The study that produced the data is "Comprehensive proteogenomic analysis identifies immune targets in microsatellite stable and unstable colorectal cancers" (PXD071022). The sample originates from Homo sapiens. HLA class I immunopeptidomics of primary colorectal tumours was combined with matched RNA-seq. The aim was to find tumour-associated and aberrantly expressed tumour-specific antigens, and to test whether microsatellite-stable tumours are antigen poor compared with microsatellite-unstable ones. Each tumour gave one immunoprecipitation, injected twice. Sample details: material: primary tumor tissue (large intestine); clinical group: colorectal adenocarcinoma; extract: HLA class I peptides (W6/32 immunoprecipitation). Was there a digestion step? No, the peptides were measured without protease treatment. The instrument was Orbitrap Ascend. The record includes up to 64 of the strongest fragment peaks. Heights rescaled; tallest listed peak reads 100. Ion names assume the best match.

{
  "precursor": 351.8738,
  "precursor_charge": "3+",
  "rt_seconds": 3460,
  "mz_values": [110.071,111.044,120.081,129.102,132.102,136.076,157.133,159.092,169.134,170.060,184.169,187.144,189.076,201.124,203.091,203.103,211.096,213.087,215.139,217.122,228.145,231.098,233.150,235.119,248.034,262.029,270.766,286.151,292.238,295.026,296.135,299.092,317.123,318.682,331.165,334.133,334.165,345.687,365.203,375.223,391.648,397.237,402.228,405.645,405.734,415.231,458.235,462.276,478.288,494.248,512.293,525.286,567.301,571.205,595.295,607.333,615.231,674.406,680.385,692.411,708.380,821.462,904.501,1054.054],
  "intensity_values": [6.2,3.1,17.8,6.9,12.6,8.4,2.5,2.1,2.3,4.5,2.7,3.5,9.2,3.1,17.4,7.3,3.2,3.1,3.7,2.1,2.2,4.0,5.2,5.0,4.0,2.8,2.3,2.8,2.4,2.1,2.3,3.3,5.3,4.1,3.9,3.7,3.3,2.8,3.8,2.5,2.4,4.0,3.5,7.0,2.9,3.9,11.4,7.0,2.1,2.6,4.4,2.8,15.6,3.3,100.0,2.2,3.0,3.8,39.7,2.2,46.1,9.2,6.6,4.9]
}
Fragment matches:
- imm. H, 110.071
- y1, 132.102
- a2, 203.103
- b2-H2O, 213.087
- y2-H2O, 215.139
- internal AR, 228.145
- b2, 231.098
- y2, 233.150
- b6-H2O++, 345.687
- internal ARH, 365.203
- b7-H2O++, 402.228
- b4, 458.235
- internal ARHI, 478.288
- internal EARH, 494.248
- a5, 567.301
- b5, 595.295
- a6, 680.385
- b6, 708.380
- b7, 821.462
- b8-H2O, 904.501
Potential peptides:
  TEARHILTL - firm
Monoisotopic mass: 1052.5978 Da
Error: +1.6 ppm
Intensity explained: 60%
Taxon: Homo sapiens
Neutral mass: 1052.600 Da